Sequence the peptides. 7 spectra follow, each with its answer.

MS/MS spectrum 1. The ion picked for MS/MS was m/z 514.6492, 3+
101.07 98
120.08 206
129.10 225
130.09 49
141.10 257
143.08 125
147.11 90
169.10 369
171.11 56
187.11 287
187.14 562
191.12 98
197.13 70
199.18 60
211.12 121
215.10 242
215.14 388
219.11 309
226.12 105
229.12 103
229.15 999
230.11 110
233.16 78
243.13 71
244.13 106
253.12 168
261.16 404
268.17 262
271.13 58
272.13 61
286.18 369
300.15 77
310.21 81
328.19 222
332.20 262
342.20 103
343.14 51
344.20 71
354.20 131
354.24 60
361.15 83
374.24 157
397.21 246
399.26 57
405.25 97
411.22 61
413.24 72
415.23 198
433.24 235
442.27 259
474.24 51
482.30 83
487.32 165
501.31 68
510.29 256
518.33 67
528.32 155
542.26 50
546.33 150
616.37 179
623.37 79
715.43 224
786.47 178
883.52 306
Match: TLAFLIPAVELINK
Confidence: 99%
Molecular formula: C74H124N16O19
Explained intensity: 67%
Residues the ladder does not order: T1-L2
What each peak is: imm. F at 120.08 | y1-H2O at 129.10 | y1-NH3 at 130.09 | int PA-CO at 141.10 | y1 at 147.11 | int PA at 169.10 | int AV at 171.11 | a2 at 187.14 | int AF-CO at 191.12 | b2-H2O at 197.13 | b2 at 215.14 | int AF at 219.11 | int VE at 229.12 | y2-NH3 at 244.13 | y2 at 261.16 | b3-H2O at 268.17 | b3 at 286.18 | int AVE at 300.15 | int LAF at 332.20 | int VEL at 342.20 | y3 at 374.24 | int PAVE at 397.21 | a4 at 405.25 | int AVEL at 413.24 | b4-H2O at 415.23 | b4 at 433.24 | y8^2 at 442.27 | y4 at 487.32 | int PAVEL at 510.29 | a5 at 518.33 | b5-H2O at 528.32 | b5 at 546.33 | y5 at 616.37 | int PAVELI at 623.37 | y6 at 715.43 | y7 at 786.47 | y8 at 883.52

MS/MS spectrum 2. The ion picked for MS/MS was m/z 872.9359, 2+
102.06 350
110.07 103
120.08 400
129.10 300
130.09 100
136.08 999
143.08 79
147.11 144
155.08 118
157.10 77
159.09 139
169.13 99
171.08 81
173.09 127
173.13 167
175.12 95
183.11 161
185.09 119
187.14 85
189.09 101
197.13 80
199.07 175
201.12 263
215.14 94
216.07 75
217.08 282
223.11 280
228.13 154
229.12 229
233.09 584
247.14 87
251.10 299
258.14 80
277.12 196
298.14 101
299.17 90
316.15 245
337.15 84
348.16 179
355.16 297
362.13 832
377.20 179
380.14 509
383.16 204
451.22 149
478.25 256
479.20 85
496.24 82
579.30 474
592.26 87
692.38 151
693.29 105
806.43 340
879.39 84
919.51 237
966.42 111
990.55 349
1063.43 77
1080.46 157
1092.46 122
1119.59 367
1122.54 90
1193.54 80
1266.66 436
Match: YSEVFEAINITTTEK
Confidence: 99%
Molecular formula: C78H121N17O28
Explained intensity: 75%
Residues the ladder does not order: Y1-S2, T13-E14
What each peak is: imm. E at 102.06 | imm. F at 120.08 | y1-H2O at 129.10 | y1-NH3 at 130.09 | imm. Y at 136.08 | y1 at 147.11 | int IT-CO at 187.14 | int SE-CO at 189.09 | int IT-H2O at 197.13 | int SE-H2O at 199.07 | int EV-CO at 201.12 | int IT at 215.14 | int SE at 217.08 | a2 at 223.11 | int IN at 228.13 | int EV at 229.12 | b2-H2O at 233.09 | int VF at 247.14 | b2 at 251.10 | y2-H2O at 258.14 | int FE at 277.12 | int SEV-H2O at 298.14 | int AIN at 299.17 | int SEV at 316.15 | int FEA at 348.16 | b3-H2O at 362.13 | y3 at 377.20 | b3 at 380.14 | y4 at 478.25 | y5 at 579.30 | y6 at 692.38 | y7 at 806.43 | y8 at 919.51 | y9 at 990.55 | y10 at 1119.59 | y11 at 1266.66

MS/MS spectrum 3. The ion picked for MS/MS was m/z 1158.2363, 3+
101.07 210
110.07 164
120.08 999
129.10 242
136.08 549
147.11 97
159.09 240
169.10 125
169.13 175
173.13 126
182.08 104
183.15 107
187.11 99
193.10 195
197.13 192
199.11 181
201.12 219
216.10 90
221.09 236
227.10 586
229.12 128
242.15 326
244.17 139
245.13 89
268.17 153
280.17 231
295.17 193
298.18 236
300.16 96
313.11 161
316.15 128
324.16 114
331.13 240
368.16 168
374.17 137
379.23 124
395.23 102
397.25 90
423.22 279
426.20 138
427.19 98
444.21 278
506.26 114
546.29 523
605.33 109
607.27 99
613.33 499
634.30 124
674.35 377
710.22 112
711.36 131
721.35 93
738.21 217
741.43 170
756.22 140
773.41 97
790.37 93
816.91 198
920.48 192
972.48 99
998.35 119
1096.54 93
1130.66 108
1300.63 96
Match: FPQFNPIQTQVFNAVYNSDENVFVGAPTGSGK
Confidence: 90%
Molecular formula: C158H230N40O49
Explained intensity: 31%
Residues the ladder does not order: F1-P2, Q3-N5, P6-Q8, T9-V22, G25-A26, P27-G31
What each peak is: imm. Q at 101.07 | imm. F at 120.08 | y1-H2O at 129.10 | imm. Y at 136.08 | y1 at 147.11 | y2-NH3 at 187.11 | b2 at 245.13 | y7-H2O^2 at 300.16 | y6 at 546.29 | b5 at 634.30 | y8 at 674.35 | y9 at 773.41 | y10 at 920.48 | b8 at 972.48

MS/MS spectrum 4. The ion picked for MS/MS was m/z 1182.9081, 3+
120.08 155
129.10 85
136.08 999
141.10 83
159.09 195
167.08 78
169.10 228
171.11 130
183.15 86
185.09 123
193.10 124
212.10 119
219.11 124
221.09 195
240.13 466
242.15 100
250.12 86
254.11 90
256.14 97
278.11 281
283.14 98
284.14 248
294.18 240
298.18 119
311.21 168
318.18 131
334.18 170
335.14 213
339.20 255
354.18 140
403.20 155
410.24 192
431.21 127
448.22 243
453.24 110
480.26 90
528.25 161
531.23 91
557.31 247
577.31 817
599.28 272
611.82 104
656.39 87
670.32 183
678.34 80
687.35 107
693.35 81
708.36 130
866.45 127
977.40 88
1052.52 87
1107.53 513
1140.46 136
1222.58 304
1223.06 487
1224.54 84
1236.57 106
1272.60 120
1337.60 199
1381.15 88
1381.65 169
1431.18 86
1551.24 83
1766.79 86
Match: IGYNPAAVAFVPISGWHGDNMLEPSTNMPWFK
Confidence: 90%
Molecular formula: C165H236N40O44S2
Explained intensity: 76%
Residues the ladder does not order: I1-G2, P5-A7, A9-H17, G18-L22, P24-N27, F31-K32
What each peak is: imm. F at 120.08 | y1-H2O at 129.10 | imm. Y at 136.08 | int PA-CO at 141.10 | imm. W at 159.09 | int PS-H2O at 167.08 | int PA at 169.10 | b2 at 171.11 | int PS at 185.09 | int GY-CO at 193.10 | int NP at 212.10 | int AF at 219.11 | int GY at 221.09 | int PAA at 240.13 | int AAV at 242.15 | int YN-CO at 250.12 | int PW-CO at 256.14 | int YN at 278.11 | int NPA at 283.14 | int PW at 284.14 | y2 at 294.18 | int PIS at 298.18 | int VAF at 318.18 | b3 at 334.18 | int GYN at 335.14 | int PAAV at 339.20 | int NPAA at 354.18 | int PAAVA at 410.24 | int PWF at 431.21 | b4 at 448.22 | y3 at 480.26 | b5-NH3 at 528.25 | int PAAVAF at 557.31 | y4 at 577.31 | b6-NH3 at 599.28 | b7-NH3 at 670.32 | int PISGWH at 678.34 | b7 at 687.35 | y5 at 708.36 | y9 at 1107.53 | y10 at 1236.57 | y24^2 at 1381.15 | y24^2 13C at 1381.65 | y15 at 1766.79

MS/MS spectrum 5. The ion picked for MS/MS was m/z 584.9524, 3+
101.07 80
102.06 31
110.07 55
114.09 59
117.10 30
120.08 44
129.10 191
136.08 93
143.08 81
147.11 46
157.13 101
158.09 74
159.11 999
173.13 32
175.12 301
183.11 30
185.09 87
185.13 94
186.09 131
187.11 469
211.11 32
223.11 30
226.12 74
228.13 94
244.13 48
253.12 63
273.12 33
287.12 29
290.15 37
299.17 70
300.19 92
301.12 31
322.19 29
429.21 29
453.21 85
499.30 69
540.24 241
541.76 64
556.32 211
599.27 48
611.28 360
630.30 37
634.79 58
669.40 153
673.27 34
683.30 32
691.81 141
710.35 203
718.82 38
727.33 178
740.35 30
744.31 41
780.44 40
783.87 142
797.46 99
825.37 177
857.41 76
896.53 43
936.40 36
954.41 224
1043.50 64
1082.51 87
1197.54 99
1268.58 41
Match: SVLANADKEDVASYDR
Confidence: 99%
Molecular formula: C73H117N21O29
Explained intensity: 72%
Residues the ladder does not order: S1-V2
What each peak is: imm. E at 102.06 | imm. Y at 136.08 | int LA-CO at 157.13 | y1-NH3 at 158.09 | a2 at 159.11 | y1 at 175.12 | int LA at 185.13 | int AN at 186.09 | b2 at 187.11 | int DK at 244.13 | y2-NH3 at 273.12 | y2 at 290.15 | int LAN at 299.17 | b3 at 300.19 | int NAD at 301.12 | y3 at 453.21 | y4 at 540.24 | y9^2 at 541.76 | y10^2 at 599.27 | y5 at 611.28 | y11^2 at 634.79 | y12-NH3^2 at 683.30 | y12^2 at 691.81 | y6 at 710.35 | y13-NH3^2 at 718.82 | y13^2 at 727.33 | y14^2 at 783.87 | y7 at 825.37 | y8-H2O at 936.40 | y8 at 954.41 | b10 at 1043.50 | y9 at 1082.51 | y10 at 1197.54 | y11 at 1268.58

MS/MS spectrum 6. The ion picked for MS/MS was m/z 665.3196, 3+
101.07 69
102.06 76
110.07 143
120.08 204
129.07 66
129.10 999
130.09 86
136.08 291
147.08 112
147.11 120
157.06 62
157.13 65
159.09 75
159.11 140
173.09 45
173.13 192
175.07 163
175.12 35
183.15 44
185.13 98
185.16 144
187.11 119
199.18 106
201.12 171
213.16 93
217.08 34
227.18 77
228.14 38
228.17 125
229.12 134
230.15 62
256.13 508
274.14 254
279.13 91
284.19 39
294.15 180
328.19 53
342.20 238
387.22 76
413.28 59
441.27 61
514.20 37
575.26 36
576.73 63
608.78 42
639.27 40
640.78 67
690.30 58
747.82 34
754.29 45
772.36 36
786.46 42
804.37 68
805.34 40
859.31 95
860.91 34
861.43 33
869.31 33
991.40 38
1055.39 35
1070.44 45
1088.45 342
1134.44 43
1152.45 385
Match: SSVLLDVKPWDDETDM(ox)K
Confidence: 99%
Molecular formula: C86H136N20O32S
Explained intensity: 61%
Residues the ladder does not order: D6-V7, E13-D15
What each peak is: imm. E at 102.06 | y1-H2O at 129.10 | y1-NH3 at 130.09 | a2 at 147.08 | y1 at 147.11 | b2-H2O at 157.06 | imm. W at 159.09 | b2 at 175.07 | y2-CH4SO at 230.15 | b3-H2O at 256.13 | b3 at 274.14 | y2 at 294.15 | int LDV at 328.19 | int LLD at 342.20 | b4 at 387.22 | int SVLL at 413.28 | int VLLD at 441.27 | int PWDD at 514.20 | y5-CH4SO at 575.26 | y9^2 at 576.73 | y10-CH4SO^2 at 608.78 | y5 at 639.27 | y10^2 at 640.78 | y12^2 at 747.82 | y6 at 754.29 | y13-CH4SO^2 at 772.36 | y13^2 at 804.37 | y14^2 at 860.91 | y7 at 869.31 | y8-CH4SO at 991.40 | y8 at 1055.39 | y9-CH4SO at 1088.45 | y9-H2O at 1134.44 | y9 at 1152.45

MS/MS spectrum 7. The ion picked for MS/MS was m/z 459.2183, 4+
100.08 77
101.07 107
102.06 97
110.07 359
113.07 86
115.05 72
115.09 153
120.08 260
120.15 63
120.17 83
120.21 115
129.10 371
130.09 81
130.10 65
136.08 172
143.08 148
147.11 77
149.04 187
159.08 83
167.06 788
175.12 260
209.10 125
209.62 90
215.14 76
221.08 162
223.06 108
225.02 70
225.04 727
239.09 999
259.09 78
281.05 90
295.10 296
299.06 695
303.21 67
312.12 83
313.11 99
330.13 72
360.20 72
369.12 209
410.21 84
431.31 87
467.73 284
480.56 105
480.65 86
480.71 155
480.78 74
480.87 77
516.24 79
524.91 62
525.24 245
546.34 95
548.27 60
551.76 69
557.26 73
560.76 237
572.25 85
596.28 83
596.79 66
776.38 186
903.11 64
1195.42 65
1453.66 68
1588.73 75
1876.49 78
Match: IEEEAAAADGTDDDKKR
Confidence: 99%
Molecular formula: C73H120N22O33
Explained intensity: 19%
Residues the ladder does not order: I1-A5, G10-T11
What each peak is: imm. E at 102.06 | y1 at 175.12 | a2 at 215.14 | y2 at 303.21 | y3 at 431.31 | y8^2 at 467.73 | y9-H2O^2 at 516.24 | y9^2 at 525.24 | y4 at 546.34 | y10-H2O^2 at 551.76 | y10^2 at 560.76 | b5 at 572.25 | y11^2 at 596.28 | y6 at 776.38

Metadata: The material is from Drosophila melanogaster. Digestion protease: trypsin. Mass spectrometer: Q Exactive. Fragmentation method: HCD.